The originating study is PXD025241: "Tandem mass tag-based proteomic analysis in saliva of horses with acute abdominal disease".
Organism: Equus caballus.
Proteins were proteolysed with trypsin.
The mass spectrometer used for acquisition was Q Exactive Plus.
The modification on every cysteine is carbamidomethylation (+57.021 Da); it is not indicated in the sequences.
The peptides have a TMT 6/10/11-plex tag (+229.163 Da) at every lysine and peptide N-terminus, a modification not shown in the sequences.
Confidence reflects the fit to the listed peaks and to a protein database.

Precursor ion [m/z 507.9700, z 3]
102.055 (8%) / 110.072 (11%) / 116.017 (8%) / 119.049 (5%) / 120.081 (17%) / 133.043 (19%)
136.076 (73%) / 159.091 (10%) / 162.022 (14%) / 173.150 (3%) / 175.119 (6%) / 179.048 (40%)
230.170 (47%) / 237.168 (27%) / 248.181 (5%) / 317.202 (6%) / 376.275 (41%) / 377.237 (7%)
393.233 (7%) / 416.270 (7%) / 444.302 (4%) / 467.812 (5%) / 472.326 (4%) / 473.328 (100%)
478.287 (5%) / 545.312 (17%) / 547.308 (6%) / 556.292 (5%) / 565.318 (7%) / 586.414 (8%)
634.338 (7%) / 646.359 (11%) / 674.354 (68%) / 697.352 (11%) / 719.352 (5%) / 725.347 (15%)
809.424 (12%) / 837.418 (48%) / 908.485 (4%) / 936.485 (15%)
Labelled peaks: 102.055 E immonium, 136.076 Y immonium, 230.170 intact tag, 237.168 y_2++, 317.202 b_1+, 376.275 y_1+, 416.270 b_2+, 473.328 y_2+, 545.312 b_3+, 586.414 y_3+, 646.359 a_4+, 674.354 b_4+, 809.424 a_5+, 837.418 b_5+, 936.485 b_6+
Best hit: SVEEYVLPK (confidence 99%)
PTMs: only the fixed ones; Formula: C65[13C]8H118N12[15N]2O20; Calculated monoisotopic mass: 1520.8856 Da; Explained intensity: 68%; Bond coverage: 8 of 8; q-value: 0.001; Neutral mass: 1520.888 Da; Stretches of unproven order: none